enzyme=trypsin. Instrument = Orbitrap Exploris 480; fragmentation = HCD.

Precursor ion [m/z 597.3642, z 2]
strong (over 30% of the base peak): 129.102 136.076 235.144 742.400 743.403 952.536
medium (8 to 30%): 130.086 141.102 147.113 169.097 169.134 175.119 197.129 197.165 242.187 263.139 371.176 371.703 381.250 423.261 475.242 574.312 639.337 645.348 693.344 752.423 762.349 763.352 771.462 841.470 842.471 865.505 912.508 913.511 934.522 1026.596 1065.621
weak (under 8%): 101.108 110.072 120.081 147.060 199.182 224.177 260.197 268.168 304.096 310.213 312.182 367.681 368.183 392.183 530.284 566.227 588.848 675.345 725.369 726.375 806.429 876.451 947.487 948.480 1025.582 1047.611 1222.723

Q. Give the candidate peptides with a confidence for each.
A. {"KISLITDYIK": "very strong, 99%"}

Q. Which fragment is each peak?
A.
m/z 147.113: y1
m/z 260.197: y2
m/z 423.261: y3
m/z 639.337: y5
m/z 752.423: y6
m/z 865.505: y7
m/z 952.536: y8
m/z 1065.621: y9
m/z 242.187: b2
m/z 771.462: b7
m/z 934.522: b8
m/z 1047.611: b9
m/z 129.102: y1-H2O
m/z 130.086: y1-NH3
m/z 224.177: b2-H2O
m/z 101.108: a1
m/z 588.848: parent-NH3++
m/z 392.183: internal-DYI
m/z 136.076: Y immonium